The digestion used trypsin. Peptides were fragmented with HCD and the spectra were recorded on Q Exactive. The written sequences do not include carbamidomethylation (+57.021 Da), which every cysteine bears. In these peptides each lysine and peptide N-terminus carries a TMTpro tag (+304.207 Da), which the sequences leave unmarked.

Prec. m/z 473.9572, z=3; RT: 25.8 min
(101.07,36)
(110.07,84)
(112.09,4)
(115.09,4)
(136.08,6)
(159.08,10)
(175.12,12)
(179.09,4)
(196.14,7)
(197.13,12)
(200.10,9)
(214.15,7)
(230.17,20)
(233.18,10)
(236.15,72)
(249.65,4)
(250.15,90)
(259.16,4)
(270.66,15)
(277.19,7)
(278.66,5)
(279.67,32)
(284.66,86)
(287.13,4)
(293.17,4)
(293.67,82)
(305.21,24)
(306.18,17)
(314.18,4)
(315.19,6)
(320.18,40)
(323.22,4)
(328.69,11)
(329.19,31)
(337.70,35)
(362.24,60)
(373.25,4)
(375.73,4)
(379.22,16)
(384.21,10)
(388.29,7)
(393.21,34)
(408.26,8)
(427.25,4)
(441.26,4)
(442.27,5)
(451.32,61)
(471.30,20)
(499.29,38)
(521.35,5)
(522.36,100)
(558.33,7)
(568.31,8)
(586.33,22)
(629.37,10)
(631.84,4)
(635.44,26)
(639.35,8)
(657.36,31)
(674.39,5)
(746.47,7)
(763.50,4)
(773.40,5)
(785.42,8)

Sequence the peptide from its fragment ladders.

Given a precursor m/z of 473.9572 and a charge of 3+, the neutral mass equals 1418.850 Da.

The y ions, taken from the C-terminus, build up from water plus a proton (19.018):
y1 451.32: +432.30 = K(+304.21)
y2 522.36: +71.04 = A
y3 635.44: +113.08 = L/I
y4 763.50: +128.06 = Q
Gap from the last y ion to MH+: 656.36 = an open gap

b series from the N-terminal end, starting value H+ (1.007):
b1 362.24: +361.23 = G with the terminal +304.21
b2 499.29: +137.05 = H
b3 586.33: +87.04 = S
b4 657.36: +71.03 = A
b5 785.42: +128.06 = Q
The gap from the last b ion to the whole peptide (MH+, less water) is 616.43, which corresponds to an open gap

Answer: the peptide is GHSAQIAK, with calculated mass 1418.849 Da. The steps do not tell L from I, so the letters chosen there are not shown by the ladders.

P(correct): 99%
Annotated peaks:
ion	m/z
y2+	522.36
b2++	250.15
b3-H2O++	284.66
H immonium	110.07
b3++	293.67
y1+	451.32
b1+	362.24
b4-H2O++	320.18
b2+	499.29
Q immonium	101.07
b5++	393.21
b4++	329.19
b4+	657.36
y3+	635.44
whole tag	305.21
b3+	586.33
a2+	471.30
a4+	629.37
int(SA)	159.08
b5-H2O++	384.21
int(AQ)	200.10
b4-H2O+	639.35
b5+	785.42
b3-H2O+	568.31
a3+	558.33
y4-NH3+	746.47
y4+	763.50
int(SAQ)	287.13